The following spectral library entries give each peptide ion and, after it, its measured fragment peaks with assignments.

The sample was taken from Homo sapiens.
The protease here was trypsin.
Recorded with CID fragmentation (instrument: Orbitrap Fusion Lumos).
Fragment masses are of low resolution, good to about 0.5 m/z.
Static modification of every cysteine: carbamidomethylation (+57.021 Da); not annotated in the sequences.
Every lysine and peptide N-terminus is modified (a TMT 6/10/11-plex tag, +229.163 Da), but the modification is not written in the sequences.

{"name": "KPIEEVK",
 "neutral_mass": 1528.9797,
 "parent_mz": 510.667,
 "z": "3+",
 "peak_list": [[183.14, 27], [230.18, 210], [280.21, 218], [285.90, 87], [294.27, 270, "b1 2+"], [303.27, 25], [342.61, 34], [353.22, 30], [376.27, 199, "y1"], [377.21, 32, "y1 13C"], [385.29, 100], [399.35, 112, "b3 2+"], [415.45, 36], [430.39, 29], [432.37, 24], [433.29, 160], [434.22, 55], [449.93, 70], [458.28, 45, "y2-NH3"], [461.84, 36], [463.75, 265], [464.45, 25], [469.36, 25], [472.39, 140, "y6 2+"], [475.37, 172, "y2"], [480.75, 26], [488.50, 37], [489.44, 64], [496.17, 24], [498.66, 217], [501.13, 30], [501.95, 34], [504.70, 123, "precursor-H2O 3+"], [528.40, 233, "b5 2+"], [549.20, 44], [559.52, 31, "a1"], [563.66, 47], [568.85, 23], [570.37, 93], [571.30, 46], [577.89, 129, "b6 2+"], [586.62, 101], [587.40, 243, "b1"], [588.30, 24, "b1 13C"], [604.44, 171, "y3"], [650.98, 208], [677.79, 63], [678.43, 37], [679.44, 44], [686.72, 1000], [687.77, 521], [688.48, 418], [701.29, 31], [702.47, 22], [715.43, 29, "y4-H2O"], [733.41, 160, "y4"], [734.33, 24, "y4 13C"], [775.99, 22], [846.50, 50, "y5"], [847.46, 35, "y5 13C"], [943.54, 292, "y6"], [944.58, 39, "y6 13C"], [959.55, 29], [960.63, 47]]}
Confidence: 99%

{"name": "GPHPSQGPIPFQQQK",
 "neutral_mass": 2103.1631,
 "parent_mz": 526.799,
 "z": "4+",
 "peak_list": [[252.67, 15], [262.13, 19], [299.50, 14], [307.82, 62], [316.77, 54], [371.94, 56], [373.18, 141], [374.28, 16], [375.29, 14], [376.30, 192, "y1"], [377.23, 18, "y1 13C"], [380.79, 40], [398.31, 20], [400.02, 66], [439.45, 14], [440.34, 17], [441.80, 24], [445.56, 25], [449.00, 39], [454.46, 30], [463.36, 17], [469.28, 14], [477.30, 53], [478.28, 17], [483.75, 13], [485.83, 26], [491.67, 83], [494.36, 112, "b8 2+"], [497.54, 18], [501.21, 62], [502.93, 125, "y6 2+"], [504.36, 174, "y2"], [505.48, 34, "y2 13C"], [508.94, 24], [510.17, 18], [510.93, 20], [512.80, 119], [515.15, 25], [515.94, 20], [518.02, 131], [521.07, 24], [522.53, 16], [534.46, 48], [536.93, 27], [550.19, 16], [550.93, 1000, "b9 2+"], [555.57, 28], [571.12, 14], [577.13, 138], [599.04, 39], [599.79, 17], [609.46, 14], [615.39, 27, "y3-NH3"], [629.26, 49], [632.39, 143, "y3"], [633.39, 26, "y3 13C"], [643.65, 12], [658.98, 16], [672.98, 206, "b11 2+"], [702.20, 13], [736.99, 218, "b12 2+"], [743.37, 14], [791.41, 19], [801.16, 34, "b13 2+"]]}
Confidence: 99%